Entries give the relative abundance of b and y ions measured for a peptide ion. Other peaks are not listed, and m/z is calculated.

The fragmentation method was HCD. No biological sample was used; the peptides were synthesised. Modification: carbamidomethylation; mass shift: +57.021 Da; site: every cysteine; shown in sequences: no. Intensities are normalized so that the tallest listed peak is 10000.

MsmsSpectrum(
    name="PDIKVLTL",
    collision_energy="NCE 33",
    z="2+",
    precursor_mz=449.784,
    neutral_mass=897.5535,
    masses=np.array([132.102, 213.087, 233.150, 277.171, 326.171, 333.713, 346.234, 384.237, 445.302, 454.266, 553.334, 573.397, 666.419, 686.481, 767.466, 801.508]),
    heights=np.array([5400, 10000, 8398, 200, 5000, 800, 400, 1000, 200, 3501, 4600, 2300, 2800, 1899, 1500, 2300]),
    ion=["y1", "b2", "y2", "b5^2", "b3", "b6^2", "y3", "b7^2", "y4", "b4", "b5", "y5", "b6", "y6", "b7", "y7"]
)

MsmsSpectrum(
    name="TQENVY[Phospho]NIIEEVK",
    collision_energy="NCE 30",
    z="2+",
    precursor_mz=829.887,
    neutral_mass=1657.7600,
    masses=np.array([147.113, 230.114, 246.181, 359.156, 375.224, 473.199, 504.266, 572.267, 617.350, 730.435, 844.477, 1087.507, 1186.576, 1300.618, 1429.661]),
    heights=np.array([2500, 10000, 2000, 2600, 2000, 1000, 5200, 1000, 4800, 1000, 2400, 9800, 3601, 4900, 3301]),
    ion=["y1", "b2", "y2", "b3", "y3", "b4", "y4", "b5", "y5", "y6", "y7", "y8", "y9", "y10", "y11"]
)

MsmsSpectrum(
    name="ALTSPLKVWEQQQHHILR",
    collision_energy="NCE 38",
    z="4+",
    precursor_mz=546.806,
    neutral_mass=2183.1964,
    masses=np.array([175.119, 185.128, 269.677, 288.203, 338.206, 401.287, 530.294, 534.627, 538.346, 572.322, 594.815, 595.313, 604.672, 633.683, 667.366, 675.405, 687.855, 737.389, 801.437, 803.464, 857.979, 906.505, 931.522, 1059.581, 1188.623, 1374.703]),
    heights=np.array([5635, 5913, 1409, 3804, 1691, 4648, 1267, 2113, 10000, 423, 2113, 1409, 2253, 1409, 563, 6338, 7466, 5776, 6055, 3521, 1549, 1409, 2394, 2534, 2113, 1549]),
    ion=["y1", "b2", "y4^2", "y2", "y5^2", "y3", "y8^2", "y12^3", "y4", "y13^3", "y9^2", "b15^3", "y14^3", "y15^3", "y16^3", "y5", "y10^2", "y11^2", "y12^2", "y6", "y13^2", "y14^2", "y7", "y8", "y9", "y10"]
)

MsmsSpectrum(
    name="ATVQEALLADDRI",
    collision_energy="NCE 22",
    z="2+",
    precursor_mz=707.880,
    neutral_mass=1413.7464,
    masses=np.array([132.102, 173.092, 272.160, 288.203, 400.219, 403.230, 518.257, 529.262, 572.304, 589.294, 600.299, 621.838, 642.333, 672.362, 702.378, 713.383, 815.462, 826.467, 886.499, 897.504, 1012.531, 1015.542, 1143.600, 1242.669]),
    heights=np.array([200, 800, 300, 500, 1700, 1500, 4600, 2400, 3401, 10000, 2300, 3501, 3000, 400, 7900, 3201, 4900, 2700, 5098, 1200, 400, 4800, 2700, 500]),
    ion=["y1", "b2", "b3", "y2", "b4", "y3", "y4", "b5", "y10^2", "y5", "b6", "y11^2", "b12^2", "y12^2", "y6", "b7", "y7", "b8", "y8", "b9", "b10", "y9", "y10", "y11"]
)

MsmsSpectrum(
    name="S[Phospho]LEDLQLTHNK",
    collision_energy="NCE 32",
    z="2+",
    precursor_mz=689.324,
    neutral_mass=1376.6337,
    masses=np.array([147.113, 261.156, 281.090, 398.215, 410.132, 427.248, 484.762, 499.262, 525.159, 549.283, 605.825, 612.346, 740.405, 853.489, 968.516, 1097.559]),
    heights=np.array([1500, 4299, 1400, 5200, 700, 800, 1000, 5801, 800, 2500, 700, 6299, 5400, 4600, 10000, 4099]),
    ion=["y1", "y2", "b2", "y3", "b3", "y7^2", "y8^2", "y4", "b4", "y9^2", "y10^2", "y5", "y6", "y7", "y8", "y9"]
)

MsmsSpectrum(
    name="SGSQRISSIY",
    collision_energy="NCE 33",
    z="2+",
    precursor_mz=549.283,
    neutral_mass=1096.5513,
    masses=np.array([145.061, 182.081, 232.093, 295.165, 315.172, 358.688, 402.204, 516.253, 629.337, 716.369, 738.414, 803.401, 866.473, 916.485, 953.505, 1010.527]),
    heights=np.array([700, 6499, 200, 900, 300, 300, 400, 1500, 1100, 1801, 400, 10000, 400, 4900, 500, 200]),
    ion=["b2", "y1", "b3", "y2", "b6^2", "b7^2", "b8^2", "b5", "b6", "b7", "y6", "b8", "y7", "b9", "y8", "y9"]
)

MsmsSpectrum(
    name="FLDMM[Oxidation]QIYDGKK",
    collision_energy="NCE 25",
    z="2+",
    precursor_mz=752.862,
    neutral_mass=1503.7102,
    masses=np.array([147.113, 261.160, 332.229, 376.187, 447.256, 499.752, 507.227, 565.273, 610.320, 622.786, 654.263, 679.328, 723.404, 782.321, 851.462, 895.405, 998.498, 1058.469, 1129.538, 1173.495, 1244.565, 1358.612]),
    heights=np.array([2571, 3713, 3713, 6001, 2285, 571, 571, 4285, 3999, 10000, 1143, 4856, 2285, 1143, 2571, 1714, 3999, 857, 3142, 1143, 9141, 571]),
    ion=["y1", "b2", "y3", "b3", "y4", "y8^2", "b4", "y9^2", "y5", "y10^2", "b5", "y11^2", "y6", "b6", "y7", "b7", "y8", "b8", "y9", "b9", "y10", "b11"]
)